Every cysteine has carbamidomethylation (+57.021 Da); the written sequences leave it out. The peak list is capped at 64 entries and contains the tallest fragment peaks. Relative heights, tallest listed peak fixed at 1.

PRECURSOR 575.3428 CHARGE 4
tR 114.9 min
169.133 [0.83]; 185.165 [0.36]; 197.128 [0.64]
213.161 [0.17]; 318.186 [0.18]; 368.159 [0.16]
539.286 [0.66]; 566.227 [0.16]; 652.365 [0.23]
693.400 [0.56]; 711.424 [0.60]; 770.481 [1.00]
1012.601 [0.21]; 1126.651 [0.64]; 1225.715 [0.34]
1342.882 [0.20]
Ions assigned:
- y(7), 770.48
- y(9) +EL, 1012.60
- y(10) +N, 1126.65
- y(11) +V, 1225.72
- y(13)^2+ +PV, 711.42
- b(2) +LV, 213.16
- b(6), 693.40
- a(2), 185.17
- internal PV-CO, 169.13
- internal PV, 197.13
- internal YGF, 368.16
- internal PVVNE, 539.29
- internal PVVNEL, 652.37
Suggested sequence: LVIYGFLAPVVNELPIEGVKK (high)
Modified residues: none; Monoisotopic mass: 2297.3399 Da; Precursor error: +1.0 ppm; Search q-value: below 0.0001; Protein: Iron-sulfur cluster assembly protein SufD (sufD, O32165); Position in protein: 406-426; Stretches of unproven order: L1-V2, I3-F6, L7-A8, P9-V10, E13-L14, P15-K21

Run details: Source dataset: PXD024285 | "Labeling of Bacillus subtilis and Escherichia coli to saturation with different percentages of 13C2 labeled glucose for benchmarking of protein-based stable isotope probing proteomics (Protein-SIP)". Species listed for the study: Escherichia coli and Bacillus subtilis subsp. subtilis 6051-HGW. Sample details: strain: ATCC 6051; material: cells; medium: Bacillus minimal medium with glucose; treatment: glucose-2-13C labeling; dose: 0% 13C2 glucose (natural abundance). Protein cleavage by trypsin. Which instrument and fragmentation? Q Exactive Plus and HCD.